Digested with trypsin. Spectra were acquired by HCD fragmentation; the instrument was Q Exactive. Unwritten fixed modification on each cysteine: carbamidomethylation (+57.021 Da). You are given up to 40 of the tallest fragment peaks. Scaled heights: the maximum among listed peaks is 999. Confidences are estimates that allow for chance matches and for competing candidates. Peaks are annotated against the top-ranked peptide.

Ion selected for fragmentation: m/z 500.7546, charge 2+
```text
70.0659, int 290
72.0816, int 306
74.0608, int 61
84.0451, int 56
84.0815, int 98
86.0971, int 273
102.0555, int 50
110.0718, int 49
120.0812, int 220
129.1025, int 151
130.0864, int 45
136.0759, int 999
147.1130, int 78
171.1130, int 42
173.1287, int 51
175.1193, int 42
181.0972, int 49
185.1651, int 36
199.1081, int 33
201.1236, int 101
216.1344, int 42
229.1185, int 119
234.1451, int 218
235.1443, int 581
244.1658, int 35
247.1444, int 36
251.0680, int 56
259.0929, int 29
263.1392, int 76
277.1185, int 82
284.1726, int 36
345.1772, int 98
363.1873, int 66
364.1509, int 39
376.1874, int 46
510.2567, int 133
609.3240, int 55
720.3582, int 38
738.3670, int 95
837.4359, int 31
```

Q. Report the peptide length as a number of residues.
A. 8 residues.

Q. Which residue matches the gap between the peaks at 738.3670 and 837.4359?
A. It works out to 99.0689, which fits valine (V) (residue mass 99.0684).

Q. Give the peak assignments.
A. 72.08 -> Imm-V, 84.05 -> Imm-E-H2O, 84.08 -> Imm-K-NH3, 102.06 -> Imm-E, 120.08 -> Imm-F, 129.10 -> y1-H2O, 130.09 -> y1-NH3, 136.08 -> Imm-Y, 147.11 -> y1, 201.12 -> internal-VE-CO, 216.13 -> y2-H2O, 229.12 -> internal-VE, 234.15 -> y2, 235.14 -> a2, 247.14 -> internal-VF, 263.14 -> b2, 277.12 -> internal-FE, 345.18 -> y3-H2O, 363.19 -> y3, 364.15 -> internal-FES, 376.19 -> internal-EVF, 510.26 -> y4, 609.32 -> y5, 720.36 -> y6-H2O, 738.37 -> y6, 837.44 -> y7

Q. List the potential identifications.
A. YVEVFESK
Posterior probability: 0.99
Other candidates: none found

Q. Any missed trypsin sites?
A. Zero missed sites.